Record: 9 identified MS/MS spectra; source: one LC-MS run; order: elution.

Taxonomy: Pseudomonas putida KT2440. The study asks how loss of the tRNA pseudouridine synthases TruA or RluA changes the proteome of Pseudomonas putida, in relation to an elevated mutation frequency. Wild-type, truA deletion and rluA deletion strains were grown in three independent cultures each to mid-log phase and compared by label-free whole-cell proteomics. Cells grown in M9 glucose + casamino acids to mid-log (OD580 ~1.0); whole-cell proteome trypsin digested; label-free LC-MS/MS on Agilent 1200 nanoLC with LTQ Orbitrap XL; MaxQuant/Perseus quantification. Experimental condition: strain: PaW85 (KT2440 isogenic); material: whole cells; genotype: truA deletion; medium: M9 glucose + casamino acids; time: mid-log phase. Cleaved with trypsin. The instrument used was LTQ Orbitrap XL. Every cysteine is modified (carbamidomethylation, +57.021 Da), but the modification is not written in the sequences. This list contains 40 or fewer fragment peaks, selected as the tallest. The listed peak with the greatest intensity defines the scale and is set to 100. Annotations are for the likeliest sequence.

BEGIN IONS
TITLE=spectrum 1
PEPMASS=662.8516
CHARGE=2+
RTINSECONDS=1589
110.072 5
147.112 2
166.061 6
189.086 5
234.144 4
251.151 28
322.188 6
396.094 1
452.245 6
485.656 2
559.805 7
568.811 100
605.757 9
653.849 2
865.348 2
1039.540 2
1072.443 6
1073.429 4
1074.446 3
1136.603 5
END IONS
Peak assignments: 147.112 y1 +K; 234.144 y2 +S; 1136.603 y11; 568.811 y11^2; 189.086 b2 +ST; 559.805 y11-H2O^2; 653.849 parent-H2O^2
Candidate peptides:
  STPPARPQAGQSK [probable]
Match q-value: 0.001
Taxon: Pseudomonas putida
Residues whose order the peaks leave open: S1-T2, P3-Q11

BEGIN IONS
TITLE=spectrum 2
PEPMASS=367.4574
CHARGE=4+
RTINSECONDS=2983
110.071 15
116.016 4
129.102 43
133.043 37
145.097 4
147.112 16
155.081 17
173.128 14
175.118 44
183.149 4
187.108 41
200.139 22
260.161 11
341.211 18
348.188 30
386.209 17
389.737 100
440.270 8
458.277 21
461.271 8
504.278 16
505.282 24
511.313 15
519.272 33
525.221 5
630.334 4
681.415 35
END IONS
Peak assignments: 175.118 y1 +R; 440.270 y3 +HK; 511.313 y4 +A; 681.415 y6 +GL; 341.211 y6^2; 389.737 y7^2 +P; 260.161 y7^3; 458.277 b4; 155.081 internal-PG; 110.071 Imm-H; 133.043 Imm-C(cam)
Candidate peptides:
  KVMVCAPGLAHKR [secure]
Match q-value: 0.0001
Taxon: Pseudomonas putida
Residues whose order the peaks leave open: K1-V4, C5-A6, G8-L9, H11-K12

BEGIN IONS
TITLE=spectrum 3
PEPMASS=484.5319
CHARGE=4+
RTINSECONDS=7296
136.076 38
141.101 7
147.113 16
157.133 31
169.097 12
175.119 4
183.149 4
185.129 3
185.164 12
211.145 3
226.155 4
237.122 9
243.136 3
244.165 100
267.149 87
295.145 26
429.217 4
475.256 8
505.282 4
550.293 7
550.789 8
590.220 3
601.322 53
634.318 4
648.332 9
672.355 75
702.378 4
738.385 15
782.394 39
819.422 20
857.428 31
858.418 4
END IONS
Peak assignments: 147.113 y1 +K; 244.165 y2 +P; 601.322 y5 +EID; 738.385 y6 +H; 550.789 y9^2 +PHK; 169.097 b2 +AP; 226.155 y2-H2O; 141.101 a2
Candidate peptides:
  APLVLEIVPHKHEIDPK [probable]
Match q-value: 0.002
Taxon: Pseudomonas putida
Residues whose order the peaks leave open: A1-P2, L3-V8, P9-K11, E13-D15

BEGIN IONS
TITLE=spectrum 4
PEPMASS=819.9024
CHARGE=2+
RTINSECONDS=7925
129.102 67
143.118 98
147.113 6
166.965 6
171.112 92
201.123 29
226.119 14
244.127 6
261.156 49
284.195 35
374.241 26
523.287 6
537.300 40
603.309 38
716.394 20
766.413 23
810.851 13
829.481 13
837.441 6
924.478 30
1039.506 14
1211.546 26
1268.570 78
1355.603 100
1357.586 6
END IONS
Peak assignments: 147.113 y1 +K; 261.156 y2 +N; 374.241 y3 +L; 537.300 y4 +Y; 766.413 y6 +TQ; 837.441 y7 +A; 924.478 y8 +S; 1039.506 y9 +D; 1211.546 y11 +GD; 1268.570 y12 +G; 1355.603 y13 +S; 171.112 b2 +GI; 284.195 b3 +L; 129.102 y1-H2O; 244.127 y2-NH3; 143.118 a2; 201.123 internal-LS
Candidate peptides:
  GILSGGDDSATQYLNK [secure]
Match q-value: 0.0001
Taxon: Pseudomonas putida
Residues whose order the peaks leave open: G1-I2, G6-D7, T11-Q12

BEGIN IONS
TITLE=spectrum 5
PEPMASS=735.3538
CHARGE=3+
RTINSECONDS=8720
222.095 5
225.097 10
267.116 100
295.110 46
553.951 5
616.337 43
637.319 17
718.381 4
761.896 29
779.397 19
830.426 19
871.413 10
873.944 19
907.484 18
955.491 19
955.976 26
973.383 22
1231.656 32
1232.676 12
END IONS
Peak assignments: 779.397 y6; 907.484 y7 +K; 1231.656 y11; 616.337 y11^2; 718.381 y13^2 +GF; 761.896 y14^2 +S; 830.426 y15^2 +H; 873.944 y16^2 +S; 637.319 y17^3 +Y; 295.110 b2 +MY; 973.383 b8; 267.116 a2; 225.097 internal-SH
Candidate peptides:
  MYYSHSGFPGGIKEINFEK [probable]
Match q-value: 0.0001
Taxon: Pseudomonas putida
Residues whose order the peaks leave open: M1-Y2, G7-F8, P9-I12, E14-K19

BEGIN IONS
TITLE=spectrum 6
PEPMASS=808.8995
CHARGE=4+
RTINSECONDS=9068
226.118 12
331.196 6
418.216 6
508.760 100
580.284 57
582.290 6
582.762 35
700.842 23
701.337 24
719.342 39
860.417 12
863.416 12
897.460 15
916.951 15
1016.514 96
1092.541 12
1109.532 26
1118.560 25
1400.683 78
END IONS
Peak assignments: 582.290 y5; 719.342 y6 +H; 1016.514 y9 +PTV; 508.760 y9^2; 1400.683 y13; 700.842 y13^2; 1092.541 y20^2; 580.284 b6; 863.416 b8 +PW; 582.762 b10^2 +WD; 860.417 b15^2; 916.951 b16^2 +I; 701.337 y6-H2O; 226.118 internal-GAP
Candidate peptides:
  AHKDGAPWWDVDVNKIPDATPTVHTGNYK [probable]
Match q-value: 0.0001
Taxon: Pseudomonas putida
Residues whose order the peaks leave open: A1-A6, P7-W8, V11-K15, P17-T20, P21-V23, T25-K29

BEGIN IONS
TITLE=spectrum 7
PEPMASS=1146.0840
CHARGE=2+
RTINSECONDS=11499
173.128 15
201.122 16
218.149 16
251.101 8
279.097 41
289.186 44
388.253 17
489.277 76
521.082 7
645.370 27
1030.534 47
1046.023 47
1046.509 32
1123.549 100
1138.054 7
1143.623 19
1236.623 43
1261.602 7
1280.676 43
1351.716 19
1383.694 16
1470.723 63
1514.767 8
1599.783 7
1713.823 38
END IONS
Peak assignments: 218.149 y2 +AK; 289.186 y3 +A; 388.253 y4 +V; 1030.534 y10; 1143.623 y11 +L; 1280.676 y12 +H; 1351.716 y13 +A; 1514.767 y14 +Y; 1046.023 y19^2; 201.122 b2 +TV; 1261.602 b11; 173.128 a2
Candidate peptides:
  TVYGLNEYAHLGDLDLEVAAK [probable]
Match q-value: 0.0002
Taxon: Pseudomonas putida
Residues whose order the peaks leave open: T1-V2, Y3-E7, G12-E17, A20-K21

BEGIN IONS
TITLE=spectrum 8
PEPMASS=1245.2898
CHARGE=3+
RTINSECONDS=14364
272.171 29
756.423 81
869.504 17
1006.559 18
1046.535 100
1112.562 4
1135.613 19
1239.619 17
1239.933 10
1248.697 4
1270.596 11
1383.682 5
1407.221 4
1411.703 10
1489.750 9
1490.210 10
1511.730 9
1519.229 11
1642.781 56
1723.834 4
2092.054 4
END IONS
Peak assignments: 756.423 y6; 869.504 y7 +L; 1006.559 y8 +H; 1135.613 y9 +E; 1248.697 y10 +I; 2092.054 y17; 1046.535 y17^2; 1270.596 b11; 1383.682 b12 +L; 1511.730 b13 +Q; 1642.781 b14 +M; 1723.834 b29^2; 1239.619 parent-NH3^3
Candidate peptides:
  VLENLESQGYHLQMPPLEDEYIEHLPEELLR [probable]
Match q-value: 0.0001
Taxon: Pseudomonas putida
Residues whose order the peaks leave open: V1-H11, P15-Y21, P26-L29, L30-R31

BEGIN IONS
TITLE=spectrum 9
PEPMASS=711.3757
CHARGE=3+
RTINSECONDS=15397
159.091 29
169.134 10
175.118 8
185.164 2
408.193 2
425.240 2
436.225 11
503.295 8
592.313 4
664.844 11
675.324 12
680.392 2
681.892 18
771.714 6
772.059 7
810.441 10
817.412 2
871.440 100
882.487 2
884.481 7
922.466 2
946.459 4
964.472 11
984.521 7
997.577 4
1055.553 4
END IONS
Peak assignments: 175.118 y1 +R; 675.324 y5; 871.440 y7 +PV; 436.225 y7^2; 984.521 y8 +L; 1055.553 y9 +A; 817.412 b7; 964.472 b8 +F; 425.240 b4-H2O; 946.459 b8-H2O; 408.193 internal-PYF; 592.313 internal-PYFLA; 159.091 Imm-W
Candidate peptides:
  ESLLNPYFLALPVNAEWR [probable]
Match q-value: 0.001
Taxon: Pseudomonas putida
Residues whose order the peaks leave open: E1-Y7, P12-V13, N14-W17